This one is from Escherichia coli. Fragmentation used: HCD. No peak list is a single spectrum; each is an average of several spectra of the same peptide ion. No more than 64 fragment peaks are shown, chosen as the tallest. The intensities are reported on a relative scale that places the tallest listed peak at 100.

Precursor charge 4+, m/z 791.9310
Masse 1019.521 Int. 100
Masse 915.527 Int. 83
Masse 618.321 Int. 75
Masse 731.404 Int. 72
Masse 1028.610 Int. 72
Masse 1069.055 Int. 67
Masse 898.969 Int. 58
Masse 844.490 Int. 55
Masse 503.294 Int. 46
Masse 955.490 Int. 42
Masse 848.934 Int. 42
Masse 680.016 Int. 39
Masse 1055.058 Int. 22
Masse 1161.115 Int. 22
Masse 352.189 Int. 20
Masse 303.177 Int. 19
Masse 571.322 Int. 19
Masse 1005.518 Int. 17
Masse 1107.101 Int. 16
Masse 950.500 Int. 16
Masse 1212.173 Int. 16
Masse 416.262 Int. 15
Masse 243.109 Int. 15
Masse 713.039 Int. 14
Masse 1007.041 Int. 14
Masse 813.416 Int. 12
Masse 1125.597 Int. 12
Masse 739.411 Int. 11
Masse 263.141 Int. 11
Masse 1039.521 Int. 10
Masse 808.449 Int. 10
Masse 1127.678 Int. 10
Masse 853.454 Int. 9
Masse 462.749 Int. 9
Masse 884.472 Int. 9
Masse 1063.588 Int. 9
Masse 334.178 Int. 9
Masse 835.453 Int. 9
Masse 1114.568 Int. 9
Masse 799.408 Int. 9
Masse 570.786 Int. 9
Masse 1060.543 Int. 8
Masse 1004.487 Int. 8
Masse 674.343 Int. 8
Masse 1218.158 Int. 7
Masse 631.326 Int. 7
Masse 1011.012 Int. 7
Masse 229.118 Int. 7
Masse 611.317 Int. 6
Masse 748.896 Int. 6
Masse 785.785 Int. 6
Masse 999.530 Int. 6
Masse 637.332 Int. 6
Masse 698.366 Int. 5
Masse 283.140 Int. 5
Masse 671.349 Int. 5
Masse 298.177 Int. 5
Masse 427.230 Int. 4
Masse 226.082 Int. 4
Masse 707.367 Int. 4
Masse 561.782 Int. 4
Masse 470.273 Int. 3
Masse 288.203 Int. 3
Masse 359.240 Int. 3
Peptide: RAEITPANADTVTREAVNQVIALLDSGALR
Confidence in the match: 99%
Chemical formula: C134H230N42O46
Monoisotopic mass: 3163.6949 Da
Matched intensity: 73%
Bonds covered: 21 of 29
Taxon: Escherichia coli
Fragment matches: 1019.52 = b19^2+; 915.53 = y9; 618.32 = y6; 731.40 = y7; 1028.61 = y10; 1069.06 = b20^2+; 844.49 = y8; 503.29 = y5; 955.49 = b18^2+; 848.93 = b16^2+; 680.02 = b19^3+; 1161.12 = b22^2+; 571.32 = b5; 416.26 = y4; 243.11 = internal NQ; 713.04 = b20^3+; 813.42 = b15^2+; 1125.60 = b21^2+; 739.41 = b7; 1039.52 = b10; 1127.68 = y11; 853.45 = b8; 462.75 = b9^2+; 570.79 = b11^2+; 1060.54 = b20-NH3^2+; 1011.01 = b19-NH3^2+; 229.12 = internal LD; 611.32 = b12-H2O^2+; 748.90 = b14^2+; 637.33 = b18^3+; 283.14 = internal PAN; 427.23 = b8^2+; 561.78 = b11-H2O^2+; 470.27 = b4; 288.20 = y2; 359.24 = y3